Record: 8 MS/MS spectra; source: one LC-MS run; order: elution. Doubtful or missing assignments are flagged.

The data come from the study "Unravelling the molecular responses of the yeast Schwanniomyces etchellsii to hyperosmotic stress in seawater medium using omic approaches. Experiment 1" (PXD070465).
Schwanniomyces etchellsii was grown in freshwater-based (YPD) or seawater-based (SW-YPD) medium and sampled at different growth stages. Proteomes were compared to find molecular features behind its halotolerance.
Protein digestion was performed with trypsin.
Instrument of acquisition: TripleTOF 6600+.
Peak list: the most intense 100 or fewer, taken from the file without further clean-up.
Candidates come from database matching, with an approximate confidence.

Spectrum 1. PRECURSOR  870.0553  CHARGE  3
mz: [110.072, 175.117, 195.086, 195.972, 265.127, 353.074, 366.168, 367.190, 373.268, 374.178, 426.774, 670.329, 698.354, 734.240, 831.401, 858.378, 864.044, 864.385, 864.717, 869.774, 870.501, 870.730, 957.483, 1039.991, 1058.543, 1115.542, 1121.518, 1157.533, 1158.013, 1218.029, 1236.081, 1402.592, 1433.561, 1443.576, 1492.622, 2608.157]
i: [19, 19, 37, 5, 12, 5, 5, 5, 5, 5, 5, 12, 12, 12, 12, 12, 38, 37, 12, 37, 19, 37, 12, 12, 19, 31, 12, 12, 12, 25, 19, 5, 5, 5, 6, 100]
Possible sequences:
  HGTAYTVTC[+57.0215]DYSHGTTTGISAHDR: 90%
PTMs: carbamidomethylation on C9
Identified fragments:
175.12 y1
698.35 y6
957.48 y9
1058.54 y10
1115.54 y11
670.33 y13(2+)
195.09 b2
831.40 b8
864.04 precursor-18(3+)
2608.16 precursor
110.07 imm(H)
864.39 precursor-18(3+) M+1
864.72 precursor-18(3+) M+2

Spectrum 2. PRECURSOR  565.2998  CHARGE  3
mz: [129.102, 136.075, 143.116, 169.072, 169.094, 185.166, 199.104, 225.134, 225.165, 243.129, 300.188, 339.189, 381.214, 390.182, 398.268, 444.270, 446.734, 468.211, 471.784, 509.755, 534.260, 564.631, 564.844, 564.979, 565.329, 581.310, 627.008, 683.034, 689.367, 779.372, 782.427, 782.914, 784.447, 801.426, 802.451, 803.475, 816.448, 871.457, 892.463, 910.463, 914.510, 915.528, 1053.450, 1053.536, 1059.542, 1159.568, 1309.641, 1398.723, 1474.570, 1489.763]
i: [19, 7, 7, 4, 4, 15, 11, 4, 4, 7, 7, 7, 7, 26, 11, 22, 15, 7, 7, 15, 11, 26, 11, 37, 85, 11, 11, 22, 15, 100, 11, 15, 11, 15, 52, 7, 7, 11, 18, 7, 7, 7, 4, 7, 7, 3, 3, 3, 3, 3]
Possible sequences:
  PNKYSVILPTYNER: 60%
Identified fragments:
779.37 y6
892.46 y7
446.73 y7(2+)
689.37 b6
802.45 b7
915.53 b8
243.13 b4-18(2+)
784.45 b7-18
136.08 imm(Y)

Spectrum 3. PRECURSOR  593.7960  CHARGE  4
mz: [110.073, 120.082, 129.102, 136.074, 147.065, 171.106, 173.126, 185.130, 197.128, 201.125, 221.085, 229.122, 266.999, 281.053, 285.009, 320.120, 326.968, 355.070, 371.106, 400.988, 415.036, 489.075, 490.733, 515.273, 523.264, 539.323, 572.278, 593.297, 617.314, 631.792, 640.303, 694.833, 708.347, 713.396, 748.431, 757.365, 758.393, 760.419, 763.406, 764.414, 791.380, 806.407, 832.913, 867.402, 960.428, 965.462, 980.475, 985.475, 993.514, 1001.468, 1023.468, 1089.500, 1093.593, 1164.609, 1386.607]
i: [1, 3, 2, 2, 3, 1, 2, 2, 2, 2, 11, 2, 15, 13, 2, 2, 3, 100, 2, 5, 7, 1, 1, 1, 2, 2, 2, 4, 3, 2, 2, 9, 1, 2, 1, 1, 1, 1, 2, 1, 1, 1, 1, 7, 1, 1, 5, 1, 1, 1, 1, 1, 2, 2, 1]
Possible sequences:
  DLFHPEQLIAGKEDAANNYAR: 90%
PTMs: none
Identified fragments:
523.26 y4
708.35 y6
1023.47 y9
640.30 y12(2+)
229.12 b2
867.40 b7
980.48 b8
1164.61 b10
832.91 b15(2+)
617.31 b17(3+)
631.79 y12-17(2+)
201.13 a2
110.07 imm(H)
120.08 imm(F)
136.07 imm(Y)

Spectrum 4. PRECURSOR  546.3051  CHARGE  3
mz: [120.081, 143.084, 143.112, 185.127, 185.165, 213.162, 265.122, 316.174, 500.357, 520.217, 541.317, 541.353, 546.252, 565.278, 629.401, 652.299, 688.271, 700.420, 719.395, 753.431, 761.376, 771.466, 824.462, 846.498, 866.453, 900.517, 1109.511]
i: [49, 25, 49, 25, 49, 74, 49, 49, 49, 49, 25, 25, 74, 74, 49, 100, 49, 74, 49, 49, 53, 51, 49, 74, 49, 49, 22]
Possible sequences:
  HAVVASATEAAEVLLR: 90%
PTMs: none
Identified fragments:
500.36 y4
629.40 y5
771.47 y7
900.52 y8

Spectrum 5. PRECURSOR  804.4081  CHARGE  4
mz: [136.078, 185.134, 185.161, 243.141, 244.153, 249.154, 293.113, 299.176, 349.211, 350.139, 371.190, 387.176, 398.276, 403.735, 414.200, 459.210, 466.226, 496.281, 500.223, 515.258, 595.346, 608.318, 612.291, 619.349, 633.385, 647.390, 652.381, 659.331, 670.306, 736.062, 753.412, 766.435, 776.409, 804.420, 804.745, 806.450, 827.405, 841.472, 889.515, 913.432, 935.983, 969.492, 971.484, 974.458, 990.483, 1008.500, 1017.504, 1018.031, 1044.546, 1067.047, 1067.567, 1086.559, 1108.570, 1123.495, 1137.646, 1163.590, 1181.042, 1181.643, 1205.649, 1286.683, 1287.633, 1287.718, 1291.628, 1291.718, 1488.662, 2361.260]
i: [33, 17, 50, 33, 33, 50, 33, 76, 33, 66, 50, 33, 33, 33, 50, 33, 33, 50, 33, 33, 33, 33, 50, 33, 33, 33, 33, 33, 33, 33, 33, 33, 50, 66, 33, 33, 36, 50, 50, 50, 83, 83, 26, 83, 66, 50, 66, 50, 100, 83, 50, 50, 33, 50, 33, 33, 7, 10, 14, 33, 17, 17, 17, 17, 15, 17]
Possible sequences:
  VFGEKDPASIPWGKSGVDYVIESTGVFTTK: 90%
PTMs: none
Identified fragments:
349.21 y3
496.28 y4
595.35 y5
652.38 y6
753.41 y7
969.49 y9
1181.64 y11
466.23 b9(2+)
1044.55 b10
935.98 b18(2+)
1017.50 b19(2+)
1067.05 b20(2+)
827.41 b8-17
414.20 b8-17(2+)
913.43 b9-18
1008.50 b19-18(2+)
804.42 precursor(4+)
136.08 imm(Y)

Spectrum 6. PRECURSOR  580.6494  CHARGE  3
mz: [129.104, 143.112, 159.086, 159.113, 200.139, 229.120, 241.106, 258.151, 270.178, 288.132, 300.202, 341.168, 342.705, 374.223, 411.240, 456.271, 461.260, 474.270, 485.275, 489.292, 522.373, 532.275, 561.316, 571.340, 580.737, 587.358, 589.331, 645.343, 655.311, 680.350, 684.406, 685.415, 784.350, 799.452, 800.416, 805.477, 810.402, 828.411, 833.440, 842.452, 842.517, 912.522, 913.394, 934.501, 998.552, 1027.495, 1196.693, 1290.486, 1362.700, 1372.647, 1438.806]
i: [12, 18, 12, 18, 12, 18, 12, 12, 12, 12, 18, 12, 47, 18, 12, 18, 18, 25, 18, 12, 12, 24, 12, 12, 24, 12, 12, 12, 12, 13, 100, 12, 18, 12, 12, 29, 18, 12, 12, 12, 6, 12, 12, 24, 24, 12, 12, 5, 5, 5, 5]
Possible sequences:
  GLVWEGSVLDPIEGIR: 90%
PTMs: none
Identified fragments:
474.27 y4
587.36 y5
684.41 y6
342.71 y6(2+)
912.52 y8
270.18 b3
456.27 b4
828.41 b8
229.12 y4-17(2+)
833.44 y15-17(2+)
810.40 b8-18
685.42 y6 M+1

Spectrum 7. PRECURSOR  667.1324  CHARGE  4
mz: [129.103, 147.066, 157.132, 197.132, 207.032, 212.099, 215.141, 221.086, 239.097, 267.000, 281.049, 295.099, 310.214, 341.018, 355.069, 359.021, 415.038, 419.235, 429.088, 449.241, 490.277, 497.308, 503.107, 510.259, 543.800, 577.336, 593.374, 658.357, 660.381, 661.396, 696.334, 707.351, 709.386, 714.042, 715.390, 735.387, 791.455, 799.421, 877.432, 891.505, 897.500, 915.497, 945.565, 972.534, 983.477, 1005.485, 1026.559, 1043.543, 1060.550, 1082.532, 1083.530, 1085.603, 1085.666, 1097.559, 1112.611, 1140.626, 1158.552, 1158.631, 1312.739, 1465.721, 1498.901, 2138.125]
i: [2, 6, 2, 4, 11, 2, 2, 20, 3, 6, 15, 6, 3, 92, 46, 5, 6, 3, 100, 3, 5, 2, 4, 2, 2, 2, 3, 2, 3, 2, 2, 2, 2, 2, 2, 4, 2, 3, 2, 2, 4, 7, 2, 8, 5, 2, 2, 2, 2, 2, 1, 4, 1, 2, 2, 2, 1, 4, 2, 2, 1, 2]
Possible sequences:
  STFKLPNSPSVPVILIGPGTGIAPFR: 90%
PTMs: none
Identified fragments:
419.24 y3
490.28 y4
660.38 y6
915.50 y9
1085.60 y11
577.34 b5
972.53 b9
1158.63 b11
897.50 y9-18
449.24 y9-18(2+)
1140.63 b11-18

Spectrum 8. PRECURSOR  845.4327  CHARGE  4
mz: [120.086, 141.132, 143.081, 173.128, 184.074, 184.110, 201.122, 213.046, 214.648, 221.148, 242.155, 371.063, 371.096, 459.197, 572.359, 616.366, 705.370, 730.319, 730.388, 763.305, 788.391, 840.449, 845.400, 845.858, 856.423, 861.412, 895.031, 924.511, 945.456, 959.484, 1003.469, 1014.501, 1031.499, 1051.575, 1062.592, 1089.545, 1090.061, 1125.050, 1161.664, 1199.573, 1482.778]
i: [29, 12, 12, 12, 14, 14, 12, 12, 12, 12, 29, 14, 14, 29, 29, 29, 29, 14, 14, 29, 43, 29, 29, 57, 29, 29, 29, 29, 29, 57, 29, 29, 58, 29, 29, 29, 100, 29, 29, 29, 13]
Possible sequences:
  TPVDGYDLLGVAPYAGTLGNLWFDRDLGIGGR: 60%
Identified fragments:
572.36 y6
788.39 y14(2+)
959.48 y18(2+)
1089.55 y20(2+)
1125.05 y21(2+)
861.41 b8
1031.50 b10